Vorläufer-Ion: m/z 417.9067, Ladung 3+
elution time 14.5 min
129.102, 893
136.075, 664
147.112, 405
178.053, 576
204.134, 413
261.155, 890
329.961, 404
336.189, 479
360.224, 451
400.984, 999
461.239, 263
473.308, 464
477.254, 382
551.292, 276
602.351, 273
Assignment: LGKHDVELVGGK (confidence 99%)
Calculated monoisotopic mass: 1250.6983 Da
Error: -0.0 ppm
Bond coverage: 8 of 11
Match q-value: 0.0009
Ion assignments: 147.112 [y1]; 204.134 [y2]; 261.155 [y3]; 360.224 [y4]; 473.308 [y5]; 602.351 [y6]; 477.254 [y9++]; 551.292 [b5]; 129.102 [y1-H2O]

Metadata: Conditions of this sample: material: biological traces on historical clothing; extract: SDS-PAGE single band, trypsin digest. Proteins were cut into peptides with trypsin. Which instrument? Orbitrap Astral.